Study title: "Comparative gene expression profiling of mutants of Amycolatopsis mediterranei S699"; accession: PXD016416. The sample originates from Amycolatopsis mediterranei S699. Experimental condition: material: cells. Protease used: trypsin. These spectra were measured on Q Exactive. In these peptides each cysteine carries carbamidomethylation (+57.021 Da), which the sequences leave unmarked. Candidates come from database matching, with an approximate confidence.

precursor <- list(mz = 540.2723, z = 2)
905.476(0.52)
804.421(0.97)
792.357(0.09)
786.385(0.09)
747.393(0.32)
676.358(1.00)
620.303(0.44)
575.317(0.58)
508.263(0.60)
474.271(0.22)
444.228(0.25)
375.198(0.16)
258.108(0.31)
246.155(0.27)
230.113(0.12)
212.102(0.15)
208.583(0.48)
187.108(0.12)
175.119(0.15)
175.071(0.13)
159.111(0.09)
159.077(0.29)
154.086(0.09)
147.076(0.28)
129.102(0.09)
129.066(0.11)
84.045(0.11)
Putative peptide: SSTGATTVEAR 99%
Mods: none
Chemical formula: C42H74N14O19
Mass error: +4.2 ppm
Bond coverage: 9 of 10
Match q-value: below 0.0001
Precursor neutral mass: 1078.530 Da
Residues the ladder does not order: none
Ions assigned:
84.045 → E-H2O immonium
129.066 → int. GA
147.076 → a2
159.077 → int. TG
175.071 → b2
175.119 → y1
212.102 → int. TGA-H2O
230.113 → int. TGA
246.155 → y2
258.108 → b3-H2O
375.198 → y3
444.228 → y9-H2O++
474.271 → y4
575.317 → y5
676.358 → y6
747.393 → y7
804.421 → y8
905.476 → y9